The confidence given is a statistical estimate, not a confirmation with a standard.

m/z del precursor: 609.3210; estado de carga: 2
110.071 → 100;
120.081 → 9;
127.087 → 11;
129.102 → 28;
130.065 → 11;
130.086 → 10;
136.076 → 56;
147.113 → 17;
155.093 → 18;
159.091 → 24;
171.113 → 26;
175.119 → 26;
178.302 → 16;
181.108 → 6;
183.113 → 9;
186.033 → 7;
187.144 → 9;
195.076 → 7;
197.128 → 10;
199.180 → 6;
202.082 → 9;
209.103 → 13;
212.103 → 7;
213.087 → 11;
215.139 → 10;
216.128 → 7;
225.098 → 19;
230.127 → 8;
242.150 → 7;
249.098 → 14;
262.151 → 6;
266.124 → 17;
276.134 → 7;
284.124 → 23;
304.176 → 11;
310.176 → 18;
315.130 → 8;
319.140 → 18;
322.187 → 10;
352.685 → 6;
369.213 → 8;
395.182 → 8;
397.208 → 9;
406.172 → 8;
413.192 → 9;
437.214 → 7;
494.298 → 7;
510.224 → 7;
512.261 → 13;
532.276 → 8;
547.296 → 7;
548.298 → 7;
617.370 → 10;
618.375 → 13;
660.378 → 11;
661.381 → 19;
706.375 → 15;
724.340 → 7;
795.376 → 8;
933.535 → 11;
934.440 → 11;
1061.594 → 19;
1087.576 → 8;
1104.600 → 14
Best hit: HQFVPDALYK, probability 0.99
Monoisotopic mass: 1216.6241 Da | Matched intensity: 43% | Backbone bonds with an ion: 7 of 9 | From protein: Proteasome subunit alpha type (O3P69_015101, A0AAW0T3A2) | Taxon: Scylla paramamosain | Observed mass: 1216.627 Da
Ions assigned: 147.11 -> y1; 310.18 -> y2; 494.30 -> y4; 706.38 -> y6; 266.12 -> b2; 413.19 -> b3; 512.26 -> b4; 724.34 -> b6; 795.38 -> b7; 129.10 -> y1-H2O; 130.09 -> y1-NH3; 532.28 -> y9-NH3 2+; 249.10 -> b2-NH3; 395.18 -> b3-H2O; 284.12 -> PDA internal; 397.21 -> PDAL internal; 110.07 -> Imm-H; 120.08 -> Imm-F; 136.08 -> Imm-Y

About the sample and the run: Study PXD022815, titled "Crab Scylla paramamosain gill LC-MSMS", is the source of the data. The sample analysed here came from Scylla paramamosain. Digestion: trypsin. Spectra were recorded on Orbitrap Fusion Lumos using HCD fragmentation.